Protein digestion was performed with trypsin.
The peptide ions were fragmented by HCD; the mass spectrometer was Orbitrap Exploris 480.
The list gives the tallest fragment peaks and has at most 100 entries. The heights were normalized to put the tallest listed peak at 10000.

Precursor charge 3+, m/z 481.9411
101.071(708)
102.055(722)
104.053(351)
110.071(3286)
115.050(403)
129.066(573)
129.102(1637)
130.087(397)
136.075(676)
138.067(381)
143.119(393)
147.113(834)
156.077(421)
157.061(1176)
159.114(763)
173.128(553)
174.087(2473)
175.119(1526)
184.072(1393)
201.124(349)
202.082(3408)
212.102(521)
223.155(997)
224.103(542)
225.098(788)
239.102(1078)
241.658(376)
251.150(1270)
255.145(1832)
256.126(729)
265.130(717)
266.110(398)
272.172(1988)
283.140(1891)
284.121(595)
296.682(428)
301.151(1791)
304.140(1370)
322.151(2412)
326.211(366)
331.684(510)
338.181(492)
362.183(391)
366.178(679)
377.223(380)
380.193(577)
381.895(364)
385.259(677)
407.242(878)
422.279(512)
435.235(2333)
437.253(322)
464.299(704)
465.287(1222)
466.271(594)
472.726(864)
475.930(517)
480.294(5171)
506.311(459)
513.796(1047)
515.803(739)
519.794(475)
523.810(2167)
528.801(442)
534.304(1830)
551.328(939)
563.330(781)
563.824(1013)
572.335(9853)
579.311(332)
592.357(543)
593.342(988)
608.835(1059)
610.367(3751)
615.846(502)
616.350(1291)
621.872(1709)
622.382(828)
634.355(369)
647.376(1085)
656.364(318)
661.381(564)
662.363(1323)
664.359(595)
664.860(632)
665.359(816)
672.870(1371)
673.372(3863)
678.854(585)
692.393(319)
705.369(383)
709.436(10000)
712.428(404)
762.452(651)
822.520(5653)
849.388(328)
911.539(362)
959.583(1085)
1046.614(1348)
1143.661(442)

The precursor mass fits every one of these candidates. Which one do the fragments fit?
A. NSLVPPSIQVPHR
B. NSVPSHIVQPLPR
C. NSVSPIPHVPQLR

B.

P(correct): 99%
Annotation: 709.436 y6; 572.335 y10²⁺; 822.520 y7; 480.294 y8²⁺; 610.367 y5; 202.082 b2; 110.071 imm. H; 174.087 a2; 322.151 PSH internal; 435.235 PSHI internal; 523.810 y9²⁺; 272.172 y2; 283.140 b3-H2O; 255.145 y2-NH3; 534.304 PSHIV internal; 301.151 b3; 621.872 y11²⁺; 175.119 y1; 184.072 b2-H2O; 304.140 PSH-H2O internal; 1046.614 y9; 662.363 PSHIVQ internal; 251.150 HI internal; 465.287 y4-NH3; 959.583 y8; 563.824 y10-NH3²⁺; 223.155 HI-CO internal; 593.342 y5-NH3; 225.098 SH internal; 563.330 y10-H2O²⁺; 101.071 imm. Q; 464.299 y4-H2O; 385.259 y3; 284.121 b3-NH3; 380.193 b4-H2O; 338.181 SHI internal; 1143.661 y10; 241.658 y4²⁺; 381.895 y10³⁺; 437.253 SHIV internal